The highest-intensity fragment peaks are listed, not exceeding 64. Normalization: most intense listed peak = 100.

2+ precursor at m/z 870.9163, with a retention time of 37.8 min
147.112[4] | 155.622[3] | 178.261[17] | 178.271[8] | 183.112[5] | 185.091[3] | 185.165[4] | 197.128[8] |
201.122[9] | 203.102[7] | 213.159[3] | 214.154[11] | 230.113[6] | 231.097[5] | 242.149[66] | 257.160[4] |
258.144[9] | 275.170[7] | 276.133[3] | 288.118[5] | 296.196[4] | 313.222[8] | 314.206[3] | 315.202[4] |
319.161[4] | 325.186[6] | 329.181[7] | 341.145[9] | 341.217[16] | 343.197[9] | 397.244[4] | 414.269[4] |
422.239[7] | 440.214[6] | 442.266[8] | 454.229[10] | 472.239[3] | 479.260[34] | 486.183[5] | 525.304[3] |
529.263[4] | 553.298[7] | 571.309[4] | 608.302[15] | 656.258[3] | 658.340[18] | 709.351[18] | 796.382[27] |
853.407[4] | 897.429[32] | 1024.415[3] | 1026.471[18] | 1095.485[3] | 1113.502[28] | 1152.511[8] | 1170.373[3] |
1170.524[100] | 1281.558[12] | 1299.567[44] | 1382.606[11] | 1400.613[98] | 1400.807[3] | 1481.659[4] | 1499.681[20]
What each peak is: 147.112 [y1 +K], 275.170 [y2 +Q], 422.239 [y3 +F], 479.260 [y4 +G], 608.302 [y5 +E], 709.351 [y6 +T], 796.382 [y7 +S], 897.429 [y8 +T], 1026.471 [y9 +E], 1113.502 [y10 +S], 1170.524 [y11 +G], 1299.567 [y12 +E], 1400.613 [y13 +T], 1499.681 [y14 +V], 242.149 [b3 +GAI], 341.217 [b4 +V], 442.266 [b5 +T], 571.309 [b6 +E], 257.160 [y2-H2O], 258.144 [y2-NH3], 440.214 [y8-H2O^2], 1095.485 [y10-H2O], 1152.511 [y11-H2O], 1281.558 [y12-H2O], 1382.606 [y13-H2O], 1481.659 [y14-H2O], 553.298 [b6-H2O], 214.154 [a3], 313.222 [a4], 414.269 [a5], 183.112 [int. VT-H2O], 185.165 [int. IV-CO], 201.122 [int. VT], 203.102 [int. TE-CO], 213.159 [int. IV], 231.097 [int. TE], 276.133 [int. FQ], 288.118 [int. TEG], 296.196 [int. IVT-H2O], 314.206 [int. IVT]
Suggested sequence: GAIVTEGSETSTEGFQK
How sure: 99%
Theoretical neutral mass: 1739.8214 Da; Mass error: -1.9 ppm; Share of listed intensity explained: 82%; Cleavages seen: 14 of 16; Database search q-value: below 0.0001

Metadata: Baboons were injected in the striatum with small or large alpha-synuclein proteopathic seeds purified from Parkinson's disease brains to study prion-like spreading in primates. Proteomics of the putamen (local) and entorhinal cortex (distant) was performed to assess temporal and spatial responses to seed injection. Sample conditions: organism: Papio (baboon). The peptides result from digestion with trypsin. Acquisition: HCD on Orbitrap Fusion Lumos.